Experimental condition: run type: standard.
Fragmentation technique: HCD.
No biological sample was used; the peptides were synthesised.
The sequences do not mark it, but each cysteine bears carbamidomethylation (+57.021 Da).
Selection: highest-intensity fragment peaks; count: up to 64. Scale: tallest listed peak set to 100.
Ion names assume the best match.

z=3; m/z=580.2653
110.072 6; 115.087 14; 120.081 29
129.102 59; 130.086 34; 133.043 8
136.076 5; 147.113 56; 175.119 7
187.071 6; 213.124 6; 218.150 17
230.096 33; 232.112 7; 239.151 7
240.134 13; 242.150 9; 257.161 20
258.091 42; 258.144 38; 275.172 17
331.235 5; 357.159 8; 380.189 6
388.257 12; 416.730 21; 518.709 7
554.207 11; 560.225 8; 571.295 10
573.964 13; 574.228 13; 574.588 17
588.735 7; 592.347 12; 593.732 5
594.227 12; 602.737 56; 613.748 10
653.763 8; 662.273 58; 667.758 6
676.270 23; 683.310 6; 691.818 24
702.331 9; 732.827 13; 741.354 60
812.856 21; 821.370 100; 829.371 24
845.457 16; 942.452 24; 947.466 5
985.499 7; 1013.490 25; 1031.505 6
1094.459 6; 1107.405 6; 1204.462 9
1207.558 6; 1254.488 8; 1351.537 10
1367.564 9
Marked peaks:
147.113 y1 +K
275.172 y2 +Q
388.257 y3 +L
592.347 y5 +GF
691.818 y11++
741.354 y12++ +V
821.370 y13++ +C
258.091 b2 +PC
357.159 b3 +V
574.228 b9++
1204.462 b10 +G
602.737 b10++
1351.537 b11 +F
676.270 b11++
129.102 y1-H2O
130.086 y1-NH3
257.161 y2-H2O
258.144 y2-NH3
683.310 y11-NH3++
812.856 y13-NH3++
593.732 b10-H2O++
594.227 b10-NH3++
667.758 b11-NH3++
230.096 a2
574.588 precursor-NH3+++
242.150 int LQ
120.081 Imm-F
133.043 Imm-C(cam)
Proposed peptide: PCVCRECGQGFLQK, confident, 99%
Chemical formula: C71H115N23O22S3; Theoretical neutral mass: 1737.7749 Da